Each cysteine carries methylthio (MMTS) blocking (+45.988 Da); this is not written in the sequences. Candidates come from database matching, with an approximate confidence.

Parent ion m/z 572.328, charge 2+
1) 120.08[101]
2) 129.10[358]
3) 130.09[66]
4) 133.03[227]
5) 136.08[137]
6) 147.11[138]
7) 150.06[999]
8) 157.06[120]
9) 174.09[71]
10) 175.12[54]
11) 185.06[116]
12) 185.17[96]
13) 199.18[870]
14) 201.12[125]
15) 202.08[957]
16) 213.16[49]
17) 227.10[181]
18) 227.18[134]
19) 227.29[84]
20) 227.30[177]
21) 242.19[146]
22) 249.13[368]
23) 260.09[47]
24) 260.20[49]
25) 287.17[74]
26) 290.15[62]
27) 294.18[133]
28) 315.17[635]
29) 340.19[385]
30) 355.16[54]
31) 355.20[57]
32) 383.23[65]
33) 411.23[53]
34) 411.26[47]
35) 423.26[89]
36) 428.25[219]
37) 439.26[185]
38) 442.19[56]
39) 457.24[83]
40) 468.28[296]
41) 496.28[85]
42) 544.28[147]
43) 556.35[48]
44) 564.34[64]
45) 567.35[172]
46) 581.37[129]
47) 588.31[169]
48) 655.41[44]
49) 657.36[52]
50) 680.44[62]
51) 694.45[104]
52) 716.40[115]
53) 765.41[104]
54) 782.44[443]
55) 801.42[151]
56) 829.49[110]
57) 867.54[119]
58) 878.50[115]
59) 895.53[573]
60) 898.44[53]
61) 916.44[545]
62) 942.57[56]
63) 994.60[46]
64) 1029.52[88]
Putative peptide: SNILKPEIVM (99%)
Molecular formula: C51H90N12O15S
Explained intensity: 66%
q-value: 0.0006
Species: Arabidopsis thaliana
Fragment matches:
1) 120.08[101] = none
2) 129.10[358] = none
3) 130.09[66] = none
4) 133.03[227] = none
5) 136.08[137] = none
6) 147.11[138] = none
7) 150.06[999] = y1
8) 157.06[120] = none
9) 174.09[71] = a2
10) 175.12[54] = none
11) 185.06[116] = b2-NH3
12) 185.17[96] = int. IV-CO
13) 199.18[870] = int. IL-CO
14) 201.12[125] = none
15) 202.08[957] = b2
16) 213.16[49] = int. IV
17) 227.10[181] = int. PE
18) 227.18[134] = int. IL
19) 227.29[84] = none
20) 227.30[177] = none
21) 242.19[146] = int. LK
22) 249.13[368] = y2
23) 260.09[47] = none
24) 260.20[49] = none
25) 287.17[74] = a3
26) 290.15[62] = none
27) 294.18[133] = none
28) 315.17[635] = b3
29) 340.19[385] = int. PEI
30) 355.16[54] = none
31) 355.20[57] = int. KPE
32) 383.23[65] = none
33) 411.23[53] = b4-NH3
34) 411.26[47] = none
35) 423.26[89] = none
36) 428.25[219] = b4
37) 439.26[185] = int. PEIV
38) 442.19[56] = none
39) 457.24[83] = none
40) 468.28[296] = int. LKPE
41) 496.28[85] = none
42) 544.28[147] = none
43) 556.35[48] = b5
44) 564.34[64] = none
45) 567.35[172] = none
46) 581.37[129] = none
47) 588.31[169] = y5
48) 655.41[44] = none
49) 657.36[52] = none
50) 680.44[62] = none
51) 694.45[104] = none
52) 716.40[115] = y6
53) 765.41[104] = b7-NH3
54) 782.44[443] = b7
55) 801.42[151] = none
56) 829.49[110] = y7
57) 867.54[119] = a8
58) 878.50[115] = b8-NH3
59) 895.53[573] = b8
60) 898.44[53] = none
61) 916.44[545] = none
62) 942.57[56] = y8
63) 994.60[46] = b9
64) 1029.52[88] = none

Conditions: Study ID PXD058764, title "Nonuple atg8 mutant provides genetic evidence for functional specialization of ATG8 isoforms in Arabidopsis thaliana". The sample was obtained from Arabidopsis thaliana. Sample conditions: strain: Col-0; material: seedlings, 7-day-old; extract: streptavidin pull-down of biotinylated proteins, on-bead trypsin digest. The protease here was trypsin. Acquired on Orbitrap Exploris 480 with HCD.